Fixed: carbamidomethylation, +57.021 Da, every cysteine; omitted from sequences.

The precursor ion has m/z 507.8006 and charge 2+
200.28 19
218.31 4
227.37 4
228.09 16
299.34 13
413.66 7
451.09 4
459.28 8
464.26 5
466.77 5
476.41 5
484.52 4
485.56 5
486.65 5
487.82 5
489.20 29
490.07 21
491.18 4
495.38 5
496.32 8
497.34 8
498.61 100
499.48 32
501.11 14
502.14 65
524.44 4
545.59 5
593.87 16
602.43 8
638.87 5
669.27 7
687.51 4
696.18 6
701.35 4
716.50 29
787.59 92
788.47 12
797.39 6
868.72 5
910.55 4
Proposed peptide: NLANSALIAK
ID confidence: confident
Mods: none; Formula: C44H79N13O14; Calculated monoisotopic mass: 1013.5869 Da; Intensity explained: 51%; Backbone bonds with an ion: 6 of 9; Neutral mass: 1013.587 Da; Residues the ladder does not order: S5-I8
Peak identities: parent-H2O^2 (498.61), y8 (787.59), y7 (716.50), a2 or y2-H2O (200.28), b2 (228.09), b3 (299.34), y8 isotope (788.47), y6 (602.43), b8 (797.39), b9 (868.72), y9^2 (451.09), y2 (218.31)

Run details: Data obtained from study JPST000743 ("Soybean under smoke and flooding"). Recorded for this sample: organism: Glycine max. Cleaved with trypsin. Tandem mass spectra were obtained on LTQ Orbitrap. Fragments were measured at unit resolution, so match them within 0.5 m/z.